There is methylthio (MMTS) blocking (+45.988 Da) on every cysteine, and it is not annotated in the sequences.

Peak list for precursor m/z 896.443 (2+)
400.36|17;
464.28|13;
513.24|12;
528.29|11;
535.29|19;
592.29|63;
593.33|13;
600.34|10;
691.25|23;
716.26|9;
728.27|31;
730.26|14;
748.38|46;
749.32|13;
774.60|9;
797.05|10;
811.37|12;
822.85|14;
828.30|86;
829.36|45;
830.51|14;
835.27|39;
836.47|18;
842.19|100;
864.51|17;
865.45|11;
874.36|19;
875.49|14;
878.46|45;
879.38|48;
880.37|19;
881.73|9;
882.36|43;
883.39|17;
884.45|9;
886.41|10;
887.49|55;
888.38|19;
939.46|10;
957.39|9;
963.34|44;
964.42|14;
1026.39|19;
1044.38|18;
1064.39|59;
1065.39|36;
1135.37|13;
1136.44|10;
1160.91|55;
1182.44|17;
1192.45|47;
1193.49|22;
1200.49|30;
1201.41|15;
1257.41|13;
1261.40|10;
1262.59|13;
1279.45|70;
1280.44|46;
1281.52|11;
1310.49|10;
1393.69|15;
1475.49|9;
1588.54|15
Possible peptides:
#1 AQEAISGATAGSGVGAM(ox)LGK, probability 0.90
Theoretical neutral mass: 1790.8833 Da; Matched intensity: 62%; Cleavages seen: 14 of 19; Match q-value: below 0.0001; Source protein: Uncharacterized protein (BEMITA_LOCUS12955, A0A9P0CAD7)
Fragment matches:
| m/z | ion |
|---|---|
| 464.28 | y(4) |
| 535.29 | y(5) |
| 592.29 | y(6) |
| 691.25 | y(7) |
| 748.38 | y(8) |
| 835.27 | y(9) |
| 963.34 | y(11) |
| 1064.39 | y(12) |
| 1135.37 | y(13) |
| 1192.45 | y(14) |
| 1279.45 | y(15) |
| 797.05 | y(18)^2+ |
| 513.24 | b(5) |
| 600.34 | b(6) |
| 728.27 | b(8) |
| 957.39 | b(11) |
| 1044.38 | b(12) |
| 1200.49 | b(14) |
| 1257.41 | b(15) |
| 1475.49 | b(17) |
| 1588.54 | b(18) |
| 730.26 | y(8)-H2O |
| 874.36 | y(10)-H2O |
| 1262.59 | y(15)-NH3 |
| 811.37 | b(9)-H2O |
| 882.36 | b(10)-H2O |
| 939.46 | b(11)-H2O |
| 1026.39 | b(12)-H2O |
| 1182.44 | b(14)-H2O |
| 1310.49 | b(16)-H2O |
| 887.49 | precursor-H2O^2+ |
| 593.33 | y(6) isotope |
| 749.32 | y(8) isotope |
| 883.39 | b(10)-H2O isotope |
| 964.42 | y(11) isotope |
| 1065.39 | y(12) isotope |
| 1136.44 | y(13) isotope |
| 1193.49 | y(14) isotope |
| 1201.41 | b(14) isotope |
| 1280.44 | y(15) isotope |

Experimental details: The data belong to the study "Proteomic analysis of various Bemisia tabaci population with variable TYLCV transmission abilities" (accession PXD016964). The sample is from Bemisia tabaci. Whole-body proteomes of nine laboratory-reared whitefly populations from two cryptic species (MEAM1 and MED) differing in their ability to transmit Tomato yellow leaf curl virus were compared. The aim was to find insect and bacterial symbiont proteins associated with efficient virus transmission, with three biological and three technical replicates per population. Experimental condition: material: whole adult insects; medium: cotton seedlings. Digestion was done with trypsin. What were the spectra measured on? LTQ Orbitrap Velos. Low-resolution MS/MS; allow 0.5 m/z on fragment masses.